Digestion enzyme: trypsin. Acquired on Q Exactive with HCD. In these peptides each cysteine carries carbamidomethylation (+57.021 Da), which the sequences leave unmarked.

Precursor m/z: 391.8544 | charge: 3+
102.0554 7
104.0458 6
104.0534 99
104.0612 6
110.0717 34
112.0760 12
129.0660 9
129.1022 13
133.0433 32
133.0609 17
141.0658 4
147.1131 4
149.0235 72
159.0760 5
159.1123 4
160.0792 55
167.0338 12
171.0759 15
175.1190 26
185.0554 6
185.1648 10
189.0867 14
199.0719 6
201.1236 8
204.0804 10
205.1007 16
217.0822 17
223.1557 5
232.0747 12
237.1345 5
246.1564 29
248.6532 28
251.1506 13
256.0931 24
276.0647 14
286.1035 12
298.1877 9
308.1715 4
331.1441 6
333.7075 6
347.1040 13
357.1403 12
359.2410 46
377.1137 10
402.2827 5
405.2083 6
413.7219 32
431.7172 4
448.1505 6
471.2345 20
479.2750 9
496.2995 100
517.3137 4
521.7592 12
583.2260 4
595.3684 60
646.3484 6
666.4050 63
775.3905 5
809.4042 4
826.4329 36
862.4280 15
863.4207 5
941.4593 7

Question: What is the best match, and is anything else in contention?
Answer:
1. MTDCAVHLAR (near certain)

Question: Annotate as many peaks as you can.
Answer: 104.0534 (imm. M), 110.0717 (imm. H), 133.0433 (imm. C(cam)), 175.1190 (y1), 189.0867 (int TD-28), 199.0719 (int TD-18), 204.0804 (int CA-28), 205.1007 (a2), 217.0822 (int TD), 223.1557 (int HL-28), 232.0747 (int CA), 237.1345 (int VH), 246.1564 (y2), 248.6532 (y4^2), 251.1506 (int HL), 276.0647 (int DC), 298.1877 (y5^2), 308.1715 (int AVH), 331.1441 (int CAV), 333.7075 (y6^2), 347.1040 (int DCA), 359.2410 (y3), 377.1137 (int TDC), 405.2083 (y7-17^2), 413.7219 (y7^2), 448.1505 (int TDCA), 471.2345 (y8^2), 479.2750 (y4-17), 496.2995 (y4), 521.7592 (y9^2), 595.3684 (y5), 666.4050 (y6), 809.4042 (y7-17), 826.4329 (y7), 941.4593 (y8)

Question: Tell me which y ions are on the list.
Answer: y1, y2, y3, y4, y5, y6, y7, y8 and y9.

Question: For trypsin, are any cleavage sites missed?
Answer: None were missed.